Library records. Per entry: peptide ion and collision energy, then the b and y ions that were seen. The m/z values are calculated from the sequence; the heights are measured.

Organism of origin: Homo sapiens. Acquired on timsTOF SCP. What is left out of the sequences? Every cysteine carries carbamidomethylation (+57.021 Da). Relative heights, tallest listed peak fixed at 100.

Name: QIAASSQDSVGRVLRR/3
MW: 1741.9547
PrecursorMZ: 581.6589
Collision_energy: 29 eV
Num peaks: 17
242.150 73 b2
313.187 21 b3
378.751 19 y6²⁺
384.224 19 b4
471.801 29 y8²⁺
529.315 31 y9²⁺
543.373 18 y4
593.344 27 y10²⁺
636.860 19 y11²⁺
680.376 34 y12²⁺
706.878 29 b14²⁺
715.895 50 y13²⁺
751.413 100 y14²⁺
784.929 4 b15²⁺
801.374 23 b8
807.955 40 y15²⁺
1057.623 4 y9

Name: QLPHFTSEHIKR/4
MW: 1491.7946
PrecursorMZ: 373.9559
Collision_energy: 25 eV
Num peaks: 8
277.182 100 y4²⁺
303.214 42 y2
385.219 23 y6²⁺
416.298 64 y3
435.743 78 y7²⁺
553.357 44 y4
682.399 37 y5
769.432 36 y6

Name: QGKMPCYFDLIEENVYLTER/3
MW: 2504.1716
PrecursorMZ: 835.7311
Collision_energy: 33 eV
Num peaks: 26
314.182 35 b3
405.209 40 y3
445.223 33 b4
506.723 33 b8²⁺
512.259 12 y8²⁺
518.293 79 y4
564.236 100 b9²⁺
576.780 51 y9²⁺
620.778 69 b10²⁺
677.320 69 b11²⁺
681.357 60 y5
702.306 37 b6
741.841 25 b12²⁺
747.378 29 y12²⁺
780.425 27 y6
806.363 34 b13²⁺
863.384 35 b14²⁺
865.370 17 b7
894.468 37 y7
912.918 28 b15²⁺
994.450 12 b16²⁺
1012.438 23 b8
1023.511 24 y8
1152.553 15 y9
1160.553 41 y18²⁺
1265.637 6 y10

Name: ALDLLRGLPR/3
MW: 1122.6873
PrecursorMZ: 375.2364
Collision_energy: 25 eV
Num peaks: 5
272.172 25 y2
412.777 39 y7²⁺
442.277 11 y4
470.290 100 y8²⁺
526.832 21 y9²⁺

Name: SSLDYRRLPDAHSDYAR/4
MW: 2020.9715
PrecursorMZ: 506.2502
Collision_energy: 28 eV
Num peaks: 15
246.156 11 y2
374.672 49 y6²⁺
403.182 28 b4
409.219 29 y3
410.191 38 y7²⁺
496.270 32 b8²⁺
516.231 23 y9²⁺
524.246 40 y4
602.309 100 b10²⁺
611.278 64 y5
637.828 33 b11²⁺
706.357 30 b12²⁺
748.337 10 y6
807.387 36 b14²⁺
819.374 23 y7

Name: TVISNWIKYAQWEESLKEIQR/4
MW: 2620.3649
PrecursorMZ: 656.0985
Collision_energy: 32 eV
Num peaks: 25
303.178 43 y2
314.207 21 b3
337.203 58 y5²⁺
416.262 64 y3
437.261 90 y7²⁺
501.783 66 y8²⁺
545.304 93 y4
566.304 60 y9²⁺
652.854 12 b11²⁺
659.344 99 y10²⁺
673.399 100 y5
723.373 73 y11²⁺
758.891 46 y12²⁺
810.414 21 b13²⁺
814.446 99 b7
840.423 85 y13²⁺
873.515 45 y7
904.471 72 y14²⁺
1002.558 27 y8
1103.563 11 b18²⁺
1105.604 49 b9
1111.074 48 y17²⁺
1131.600 24 y9
1154.590 28 y18²⁺
1445.738 58 y11